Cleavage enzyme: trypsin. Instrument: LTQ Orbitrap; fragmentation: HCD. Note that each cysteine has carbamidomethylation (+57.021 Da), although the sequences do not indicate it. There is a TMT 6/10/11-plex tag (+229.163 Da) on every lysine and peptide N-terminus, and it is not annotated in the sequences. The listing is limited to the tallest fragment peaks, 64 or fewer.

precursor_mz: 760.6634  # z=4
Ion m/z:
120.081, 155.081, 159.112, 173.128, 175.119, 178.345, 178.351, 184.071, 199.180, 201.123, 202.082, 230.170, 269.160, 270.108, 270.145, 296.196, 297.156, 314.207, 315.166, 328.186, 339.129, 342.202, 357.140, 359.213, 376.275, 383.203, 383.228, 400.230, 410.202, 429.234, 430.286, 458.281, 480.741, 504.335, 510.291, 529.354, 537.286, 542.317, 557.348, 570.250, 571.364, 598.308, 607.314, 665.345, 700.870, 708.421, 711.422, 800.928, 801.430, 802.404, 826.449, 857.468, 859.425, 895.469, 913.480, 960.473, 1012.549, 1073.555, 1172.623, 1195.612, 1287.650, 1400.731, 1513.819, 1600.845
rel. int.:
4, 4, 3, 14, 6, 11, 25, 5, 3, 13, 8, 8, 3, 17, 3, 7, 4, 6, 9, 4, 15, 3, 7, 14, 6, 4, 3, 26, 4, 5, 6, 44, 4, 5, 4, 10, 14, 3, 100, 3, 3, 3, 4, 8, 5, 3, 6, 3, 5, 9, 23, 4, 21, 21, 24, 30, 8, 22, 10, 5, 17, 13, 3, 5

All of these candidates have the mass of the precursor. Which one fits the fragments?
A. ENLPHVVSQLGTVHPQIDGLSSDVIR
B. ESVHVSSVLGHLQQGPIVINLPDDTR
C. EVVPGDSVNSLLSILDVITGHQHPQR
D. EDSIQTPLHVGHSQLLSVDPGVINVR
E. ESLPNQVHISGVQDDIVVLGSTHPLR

Choice C, EVVPGDSVNSLLSILDVITGHQHPQR. Tally of matched b and y ions: 2 for A, 2 for B, 24 for C, 3 for D and 2 for E.

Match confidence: 0.99
Identified fragments: y1 at 175.119; y3 at 400.230; y4 at 537.286; y5 at 665.345; y6 at 802.404; y7 at 859.425; y8 at 960.473; y8^2 at 480.741; y9 at 1073.555; y10 at 1172.623; y11 at 1287.650; y12 at 1400.731; y12^2 at 700.870; y13 at 1513.819; y14 at 1600.845; y14^2 at 800.928; y15^2 at 857.468; b1 at 359.213; b2 at 458.281; b3 at 557.348; b5 at 711.422; b6 at 826.449; b7 at 913.480; b8 at 1012.549; y3-NH3 at 383.203; b7-H2O at 895.469; b10-H2O at 1195.612; a2 at 430.286; a3 at 529.354; PG internal at 155.081; SL-CO internal at 173.128; NS-H2O internal at 184.071; SL internal at 201.123; NS internal at 202.082; PGD internal at 270.108; VVP internal at 296.196; NSL-H2O internal at 297.156; SLL internal at 314.207; NSL internal at 315.166; LDV internal at 328.186; ILD internal at 342.202; PGDS internal at 357.140; SILD internal at 429.234; PGDSVN internal at 570.250; whole tag at 230.170; y14^2 iso1 at 801.430